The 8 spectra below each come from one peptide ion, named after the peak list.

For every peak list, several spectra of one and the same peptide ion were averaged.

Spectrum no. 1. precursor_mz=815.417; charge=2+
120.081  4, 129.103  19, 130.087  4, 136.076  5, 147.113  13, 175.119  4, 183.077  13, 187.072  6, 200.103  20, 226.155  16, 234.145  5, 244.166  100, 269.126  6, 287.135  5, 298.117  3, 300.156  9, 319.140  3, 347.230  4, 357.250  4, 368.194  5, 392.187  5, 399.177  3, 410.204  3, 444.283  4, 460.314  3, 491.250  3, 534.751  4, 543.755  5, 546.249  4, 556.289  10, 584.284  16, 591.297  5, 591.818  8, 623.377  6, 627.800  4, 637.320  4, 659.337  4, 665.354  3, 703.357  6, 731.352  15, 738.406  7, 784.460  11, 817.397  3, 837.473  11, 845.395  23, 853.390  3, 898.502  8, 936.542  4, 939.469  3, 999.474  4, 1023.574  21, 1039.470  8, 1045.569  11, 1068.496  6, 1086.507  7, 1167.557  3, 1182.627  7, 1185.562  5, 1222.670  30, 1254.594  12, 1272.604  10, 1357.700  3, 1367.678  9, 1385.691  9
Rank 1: GEIFHFN[+0.9840]PGSVSIPK
Est. probability: 0.99
Next best: -
Ion assignments:
147.113	y1
244.166	y2
357.250	y3
444.283	y4
784.460	y8
187.072	b2
300.156	b3
584.284	b5
731.352	b6
129.103	y1-H2O
130.087	y1-NH3
226.155	y2-H2O
556.289	a5
703.357	a6
120.081	imm. F

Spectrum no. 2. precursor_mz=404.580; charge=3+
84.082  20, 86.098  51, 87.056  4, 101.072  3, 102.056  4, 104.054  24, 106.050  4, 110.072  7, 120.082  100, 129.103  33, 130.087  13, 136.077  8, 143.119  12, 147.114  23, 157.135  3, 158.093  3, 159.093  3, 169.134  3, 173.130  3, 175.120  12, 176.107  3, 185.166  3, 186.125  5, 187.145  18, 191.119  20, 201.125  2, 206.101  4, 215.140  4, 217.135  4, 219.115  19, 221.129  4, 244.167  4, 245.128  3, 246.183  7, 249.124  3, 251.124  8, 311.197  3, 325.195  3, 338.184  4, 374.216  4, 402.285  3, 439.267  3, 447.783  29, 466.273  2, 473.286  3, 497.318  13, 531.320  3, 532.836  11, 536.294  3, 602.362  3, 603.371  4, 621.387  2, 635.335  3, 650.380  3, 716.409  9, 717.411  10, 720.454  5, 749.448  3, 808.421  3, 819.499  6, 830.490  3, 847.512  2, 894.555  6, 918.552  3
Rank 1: FAVPRQPGLVK
Est. probability: 0.99
Next best: -
Ion assignments:
147.114	y1
246.183	y2
894.555	y8
447.783	y8++
497.318	y9++
532.836	y10++
219.115	b2
129.103	y1-H2O
130.087	y1-NH3
439.267	y8-NH3++
191.119	a2
536.294	PRQPG internal
84.082	imm. K-NH3
86.098	imm. L/I
101.072	imm. Q
120.082	imm. F

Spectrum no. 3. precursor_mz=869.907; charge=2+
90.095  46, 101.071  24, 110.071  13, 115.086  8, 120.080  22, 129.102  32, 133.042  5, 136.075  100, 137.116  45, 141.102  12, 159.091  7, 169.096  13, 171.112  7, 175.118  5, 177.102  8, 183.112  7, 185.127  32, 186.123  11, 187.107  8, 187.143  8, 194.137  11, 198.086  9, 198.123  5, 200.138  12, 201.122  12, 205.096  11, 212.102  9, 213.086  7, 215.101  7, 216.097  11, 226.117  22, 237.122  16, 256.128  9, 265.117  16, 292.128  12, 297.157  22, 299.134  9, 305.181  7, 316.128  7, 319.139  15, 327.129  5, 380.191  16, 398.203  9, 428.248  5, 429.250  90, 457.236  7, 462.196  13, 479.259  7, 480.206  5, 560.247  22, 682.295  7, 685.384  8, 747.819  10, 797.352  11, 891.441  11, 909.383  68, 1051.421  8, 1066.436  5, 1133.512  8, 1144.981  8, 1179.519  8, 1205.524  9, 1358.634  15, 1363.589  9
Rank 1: GFNIQLNDCDTNVASK
Est. probability: 0.90
Next best: -
Ion assignments:
305.181	y3
1066.436	y10
1179.519	y11
205.096	b2
319.139	b3
129.102	y1-H2O
177.102	a2
101.071	imm. Q
120.080	imm. F

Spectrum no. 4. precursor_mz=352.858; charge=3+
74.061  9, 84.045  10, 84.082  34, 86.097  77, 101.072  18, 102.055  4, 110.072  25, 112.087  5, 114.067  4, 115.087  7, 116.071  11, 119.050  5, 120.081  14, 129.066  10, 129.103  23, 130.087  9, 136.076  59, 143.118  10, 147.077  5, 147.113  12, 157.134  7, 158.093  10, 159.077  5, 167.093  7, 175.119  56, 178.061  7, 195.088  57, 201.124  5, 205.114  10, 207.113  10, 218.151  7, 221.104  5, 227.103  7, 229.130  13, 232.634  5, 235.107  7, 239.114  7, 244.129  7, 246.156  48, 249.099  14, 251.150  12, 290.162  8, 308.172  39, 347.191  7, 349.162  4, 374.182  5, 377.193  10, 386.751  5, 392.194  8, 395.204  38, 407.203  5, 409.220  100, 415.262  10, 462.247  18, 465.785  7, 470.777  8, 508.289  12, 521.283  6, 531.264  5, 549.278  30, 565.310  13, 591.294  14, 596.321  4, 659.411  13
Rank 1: GHISPGVYAR
Est. probability: 0.99
Next best: -
Ion assignments:
175.119	y1
246.156	y2
409.220	y3
205.114	y3++
508.289	y4
565.310	y5
195.088	b2
308.172	b3
395.204	b4
549.278	b6
158.093	y1-NH3
229.130	y2-NH3
392.194	y3-NH3
290.162	b3-H2O
377.193	b4-H2O
531.264	b6-H2O
167.093	a2
521.283	a6
201.124	IS internal
207.113	YA-CO internal
235.107	YA internal
251.150	HI internal
86.097	imm. L/I
110.072	imm. H
112.087	imm. R-NH3
136.076	imm. Y

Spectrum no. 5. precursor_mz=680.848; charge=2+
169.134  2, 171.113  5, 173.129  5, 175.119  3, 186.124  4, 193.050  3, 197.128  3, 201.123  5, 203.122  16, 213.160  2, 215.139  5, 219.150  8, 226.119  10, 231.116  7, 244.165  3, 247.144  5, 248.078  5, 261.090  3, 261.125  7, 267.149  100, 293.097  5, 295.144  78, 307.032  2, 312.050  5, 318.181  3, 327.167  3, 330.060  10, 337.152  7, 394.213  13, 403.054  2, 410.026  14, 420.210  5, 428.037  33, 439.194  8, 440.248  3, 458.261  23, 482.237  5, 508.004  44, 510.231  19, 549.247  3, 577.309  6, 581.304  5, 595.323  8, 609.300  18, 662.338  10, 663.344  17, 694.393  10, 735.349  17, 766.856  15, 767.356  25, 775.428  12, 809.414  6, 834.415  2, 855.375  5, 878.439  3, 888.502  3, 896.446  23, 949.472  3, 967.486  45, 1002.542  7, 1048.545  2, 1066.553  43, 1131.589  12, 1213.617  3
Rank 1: FFVASDVHPQTL
Est. probability: 0.99
Next best: -
Ion assignments:
458.261	y4
595.323	y5
694.393	y6
809.414	y7
896.446	y8
967.486	y9
1066.553	y10
1213.617	y11
295.144	b2
394.213	b3
215.139	y2-H2O
440.248	y4-H2O
577.309	y5-H2O
878.439	y8-H2O
949.472	y9-H2O
1048.545	y10-H2O
267.149	a2
171.113	VA internal
219.150	FV-CO internal
226.119	PQ internal
247.144	FV internal
318.181	FVA internal
327.167	PQT internal
439.194	SDVH internal

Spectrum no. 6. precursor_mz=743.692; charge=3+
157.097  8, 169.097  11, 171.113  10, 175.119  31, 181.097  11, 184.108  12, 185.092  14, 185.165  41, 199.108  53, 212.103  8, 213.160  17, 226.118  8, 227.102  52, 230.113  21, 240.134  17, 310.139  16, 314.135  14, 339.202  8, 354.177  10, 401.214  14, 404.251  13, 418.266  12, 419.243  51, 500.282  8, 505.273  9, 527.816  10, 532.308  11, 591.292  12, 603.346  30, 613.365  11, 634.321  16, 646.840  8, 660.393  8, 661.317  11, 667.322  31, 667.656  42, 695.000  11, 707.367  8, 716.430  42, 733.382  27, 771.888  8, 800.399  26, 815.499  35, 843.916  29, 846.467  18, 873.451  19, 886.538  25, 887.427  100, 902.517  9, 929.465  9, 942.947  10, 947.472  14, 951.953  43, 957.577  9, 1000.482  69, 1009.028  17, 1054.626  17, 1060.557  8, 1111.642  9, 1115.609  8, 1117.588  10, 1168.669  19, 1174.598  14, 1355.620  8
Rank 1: GATPESSGSYGFVRLEGDLMR
Est. probability: 0.99
Next best: -
Ion assignments:
175.119	y1
419.243	y3
591.292	y5
646.840	y11++
771.888	y13++
800.399	y14++
843.916	y15++
887.427	y16++
951.953	y17++
1000.482	y18++
667.322	y18+++
230.113	b3
942.947	y17-H2O++
212.103	b3-H2O
314.135	PES internal
667.656	y18+++ isotope

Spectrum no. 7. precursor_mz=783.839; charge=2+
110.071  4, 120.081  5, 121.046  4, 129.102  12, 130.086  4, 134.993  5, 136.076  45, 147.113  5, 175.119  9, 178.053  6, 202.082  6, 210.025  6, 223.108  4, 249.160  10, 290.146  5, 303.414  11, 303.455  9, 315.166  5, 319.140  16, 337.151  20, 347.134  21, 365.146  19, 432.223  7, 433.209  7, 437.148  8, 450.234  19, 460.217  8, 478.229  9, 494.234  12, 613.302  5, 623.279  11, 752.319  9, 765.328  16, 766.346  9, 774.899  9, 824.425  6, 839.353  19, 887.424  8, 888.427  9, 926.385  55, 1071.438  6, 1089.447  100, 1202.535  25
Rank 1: GGSYIYSSEEGFRD
Est. probability: 0.99
Next best: -
Ion assignments:
290.146	y2
494.234	y4
623.279	y5
752.319	y6
839.353	y7
926.385	y8
1089.447	y9
1202.535	y10
202.082	b3
365.146	b4
478.229	b5
1071.438	y9-H2O
347.134	b4-H2O
460.217	b5-H2O
337.151	a4
450.234	a5
120.081	imm. F
136.076	imm. Y

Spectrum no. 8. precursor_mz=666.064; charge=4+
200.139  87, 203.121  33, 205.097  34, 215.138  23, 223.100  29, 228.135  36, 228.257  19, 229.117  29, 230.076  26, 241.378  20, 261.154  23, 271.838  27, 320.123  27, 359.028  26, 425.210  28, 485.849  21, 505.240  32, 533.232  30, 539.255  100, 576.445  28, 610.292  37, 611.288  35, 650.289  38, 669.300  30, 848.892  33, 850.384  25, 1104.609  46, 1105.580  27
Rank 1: GFDNVLMVHDHALMDWIGANSYR
Est. probability: 0.90
Next best: -
Ion assignments:
425.210	y3
539.255	y4
610.292	y5
205.097	b2
320.123	b3
533.232	b5
650.289	y6-NH3
505.240	a5

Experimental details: organism=Escherichia coli. The fragments were produced by HCD.